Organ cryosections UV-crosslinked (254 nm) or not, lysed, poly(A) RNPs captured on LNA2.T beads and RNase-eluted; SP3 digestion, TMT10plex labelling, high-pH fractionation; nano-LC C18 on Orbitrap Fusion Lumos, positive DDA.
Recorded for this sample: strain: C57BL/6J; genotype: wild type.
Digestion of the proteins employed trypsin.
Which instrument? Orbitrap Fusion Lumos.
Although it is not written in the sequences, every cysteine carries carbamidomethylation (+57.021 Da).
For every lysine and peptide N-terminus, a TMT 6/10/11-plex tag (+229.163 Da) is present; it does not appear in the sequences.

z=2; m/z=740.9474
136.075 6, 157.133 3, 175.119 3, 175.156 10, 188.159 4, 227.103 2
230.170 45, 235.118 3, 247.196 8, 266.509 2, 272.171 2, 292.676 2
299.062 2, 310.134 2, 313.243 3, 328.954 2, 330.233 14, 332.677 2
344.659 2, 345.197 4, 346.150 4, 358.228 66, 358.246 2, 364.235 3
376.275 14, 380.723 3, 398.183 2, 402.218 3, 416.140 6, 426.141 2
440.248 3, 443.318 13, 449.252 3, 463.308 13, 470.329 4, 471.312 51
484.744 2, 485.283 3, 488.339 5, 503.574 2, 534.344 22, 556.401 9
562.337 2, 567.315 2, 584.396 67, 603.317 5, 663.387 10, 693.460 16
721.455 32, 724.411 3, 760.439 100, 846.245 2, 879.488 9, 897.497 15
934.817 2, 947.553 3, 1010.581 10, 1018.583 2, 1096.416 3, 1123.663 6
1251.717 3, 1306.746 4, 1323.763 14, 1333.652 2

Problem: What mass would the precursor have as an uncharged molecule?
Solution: Neutral mass: 1479.880 Da; formula: (m/z − 1.00728) × 2.

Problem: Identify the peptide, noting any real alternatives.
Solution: QILHPEASK (confidence 99%)

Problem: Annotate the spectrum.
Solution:
y5	760.439
b3	584.396
b1	358.228
b2	471.312
cleaved tag	230.170
b4	721.455
y3	534.344
a4	693.460
y6	897.497
a1	330.233
y1	376.275
a2	443.318
y2	463.308
y4	663.387
y7	1010.581
y6-H2O	879.488
a3	556.401
y8	1123.663
y6-H2O^2	440.248
int. ILH	364.235
b6	947.553
int. HP	235.118
y5^2	380.723
y6^2	449.252
y8^2	562.337
b7	1018.583
int. PE	227.103

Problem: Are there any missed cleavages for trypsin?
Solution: None.